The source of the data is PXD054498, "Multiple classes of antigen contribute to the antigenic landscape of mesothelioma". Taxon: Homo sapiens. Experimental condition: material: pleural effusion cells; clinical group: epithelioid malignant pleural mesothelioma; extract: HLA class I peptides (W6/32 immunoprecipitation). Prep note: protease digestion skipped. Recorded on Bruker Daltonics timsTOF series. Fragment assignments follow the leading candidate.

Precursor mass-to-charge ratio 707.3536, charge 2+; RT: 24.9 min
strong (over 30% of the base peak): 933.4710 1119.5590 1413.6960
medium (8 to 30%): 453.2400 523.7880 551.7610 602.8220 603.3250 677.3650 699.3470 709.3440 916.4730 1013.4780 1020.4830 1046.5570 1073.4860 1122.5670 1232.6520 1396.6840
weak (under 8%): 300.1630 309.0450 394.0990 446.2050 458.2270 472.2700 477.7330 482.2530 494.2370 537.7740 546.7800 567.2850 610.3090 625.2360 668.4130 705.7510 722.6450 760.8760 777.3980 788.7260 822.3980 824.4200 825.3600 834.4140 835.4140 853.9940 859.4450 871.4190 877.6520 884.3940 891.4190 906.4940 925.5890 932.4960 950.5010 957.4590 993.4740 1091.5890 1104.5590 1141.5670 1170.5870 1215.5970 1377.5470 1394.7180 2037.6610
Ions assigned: y6 (822.3980); y9 +KDG (1122.5670); b7 (834.4140); b8 +V (933.4710); b9 +W (1119.5590); b10 +L (1232.6520); y9-H2O (1104.5590); b8-NH3 (916.4730); b8-H2O²⁺ (458.2270); b9-NH3²⁺ (551.7610); b10-NH3 (1215.5970)
Hits:
- KYKDGNQVWLY (99%)
Monoisotopic mass: 1412.7089 Da; Mass error: -11.5 ppm; Share of listed intensity explained: 28%; Backbone bonds with an ion: 6 of 10; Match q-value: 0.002; Taxon: Homo sapiens; Neutral mass: 1412.693 Da; Order taken from the database: K1-Y2, K3-G5, N6-Q7